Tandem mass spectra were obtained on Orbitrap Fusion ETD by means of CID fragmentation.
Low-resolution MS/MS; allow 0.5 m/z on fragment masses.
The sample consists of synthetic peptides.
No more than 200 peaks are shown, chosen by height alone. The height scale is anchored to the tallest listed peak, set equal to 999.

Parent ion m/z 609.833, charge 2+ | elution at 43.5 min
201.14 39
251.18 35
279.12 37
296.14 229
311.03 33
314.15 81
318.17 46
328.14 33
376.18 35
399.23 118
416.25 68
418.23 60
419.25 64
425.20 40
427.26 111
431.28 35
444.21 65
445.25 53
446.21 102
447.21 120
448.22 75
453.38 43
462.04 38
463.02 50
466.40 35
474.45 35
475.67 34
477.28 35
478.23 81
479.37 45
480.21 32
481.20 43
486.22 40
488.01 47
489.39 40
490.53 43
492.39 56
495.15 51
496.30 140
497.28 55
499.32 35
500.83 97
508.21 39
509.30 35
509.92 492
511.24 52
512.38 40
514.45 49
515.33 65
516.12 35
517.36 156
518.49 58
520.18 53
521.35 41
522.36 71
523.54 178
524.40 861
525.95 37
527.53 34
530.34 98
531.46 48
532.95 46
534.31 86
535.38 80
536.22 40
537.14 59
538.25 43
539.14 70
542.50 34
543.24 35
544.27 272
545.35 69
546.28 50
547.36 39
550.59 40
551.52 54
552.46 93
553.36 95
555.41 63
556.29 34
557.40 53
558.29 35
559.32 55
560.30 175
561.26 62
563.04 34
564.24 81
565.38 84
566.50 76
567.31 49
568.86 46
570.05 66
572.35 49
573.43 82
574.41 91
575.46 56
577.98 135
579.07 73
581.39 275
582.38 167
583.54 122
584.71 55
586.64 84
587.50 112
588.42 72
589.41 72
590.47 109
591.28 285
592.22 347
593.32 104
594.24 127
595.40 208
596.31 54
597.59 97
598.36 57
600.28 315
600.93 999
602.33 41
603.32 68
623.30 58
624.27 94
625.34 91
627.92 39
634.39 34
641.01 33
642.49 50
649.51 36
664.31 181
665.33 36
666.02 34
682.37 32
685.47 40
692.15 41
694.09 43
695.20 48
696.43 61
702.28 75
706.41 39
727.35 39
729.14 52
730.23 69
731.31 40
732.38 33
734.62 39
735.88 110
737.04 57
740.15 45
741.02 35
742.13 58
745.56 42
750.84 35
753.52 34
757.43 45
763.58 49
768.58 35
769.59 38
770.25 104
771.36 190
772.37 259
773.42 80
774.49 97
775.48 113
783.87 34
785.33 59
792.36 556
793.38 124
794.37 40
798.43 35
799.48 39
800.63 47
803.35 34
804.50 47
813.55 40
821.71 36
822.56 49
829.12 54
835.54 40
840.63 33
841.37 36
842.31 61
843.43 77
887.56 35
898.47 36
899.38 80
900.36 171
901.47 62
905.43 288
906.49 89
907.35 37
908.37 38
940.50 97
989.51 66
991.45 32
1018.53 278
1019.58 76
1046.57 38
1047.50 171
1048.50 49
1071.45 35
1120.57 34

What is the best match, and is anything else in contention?
VTLIQM[Oxidation]THFL
Probability correct: 99%

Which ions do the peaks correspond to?
201.14 b2, 279.12 y2, 296.14 b3-H2O, 314.15 b3, 399.23 a4 or y3-NH3, 416.25 y3, 427.26 b4, 509.92 y8++, 517.36 y4, 518.49 y4 13C, 555.41 b5, 560.30 y9++, 600.93 precursor-H2O++, 664.31 y5, 665.33 y5 13C, 792.36 y6, 793.38 y6 13C, 905.43 y7, 906.49 y7 13C, 940.50 b8, 1018.53 y8, 1019.58 y8 13C